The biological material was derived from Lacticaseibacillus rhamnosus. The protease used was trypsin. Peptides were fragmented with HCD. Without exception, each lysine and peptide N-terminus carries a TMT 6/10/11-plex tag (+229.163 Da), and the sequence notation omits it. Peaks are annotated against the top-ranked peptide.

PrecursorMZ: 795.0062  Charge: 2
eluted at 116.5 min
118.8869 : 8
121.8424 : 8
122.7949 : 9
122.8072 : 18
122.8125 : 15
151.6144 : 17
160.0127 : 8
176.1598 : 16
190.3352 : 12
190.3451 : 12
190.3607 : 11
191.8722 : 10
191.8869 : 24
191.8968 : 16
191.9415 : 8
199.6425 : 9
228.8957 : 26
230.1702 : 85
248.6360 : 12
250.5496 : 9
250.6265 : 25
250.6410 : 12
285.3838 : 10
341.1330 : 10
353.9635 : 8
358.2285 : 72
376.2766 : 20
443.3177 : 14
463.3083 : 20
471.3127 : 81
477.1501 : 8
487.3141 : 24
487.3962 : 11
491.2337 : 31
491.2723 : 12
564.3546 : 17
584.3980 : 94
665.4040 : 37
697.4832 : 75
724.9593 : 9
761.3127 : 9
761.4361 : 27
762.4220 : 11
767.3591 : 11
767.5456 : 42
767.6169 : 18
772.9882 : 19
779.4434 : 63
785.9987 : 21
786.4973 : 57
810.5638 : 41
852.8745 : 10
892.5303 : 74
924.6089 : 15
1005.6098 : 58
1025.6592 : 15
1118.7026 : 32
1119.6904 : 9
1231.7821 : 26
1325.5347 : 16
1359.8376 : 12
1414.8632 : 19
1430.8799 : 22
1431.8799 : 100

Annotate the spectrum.
tag ion 230.1702
b1 358.2285
y1 376.2766
a2 443.3177
y2 463.3083
b2 471.3127
y3 564.3546
b3 584.3980
y4 665.4040
b4 697.4832
y5-H2O 761.4361
y5-NH3 762.4220
y5 779.4434
parent-H2O++ 785.9987
parent-NH3++ 786.4973
b5 810.5638
y6 892.5303
b6 924.6089
y7 1005.6098
b7 1025.6592
y8 1118.7026
y9 1231.7821

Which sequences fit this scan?
QLLLLNTTSK (almost certain, 99%)

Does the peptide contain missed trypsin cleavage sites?
The peptide contains none.

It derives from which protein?
YfhO family protein (E6L36_09435, A0AB74IFT0), residues 558 to 567 (not unique: other genes encoding it, 4).

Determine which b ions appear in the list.
b1, b2, b3, b4, b5, b6 and b7.

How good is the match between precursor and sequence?
From the calculated m/z, 795.0055, an error of +0.8 ppm follows.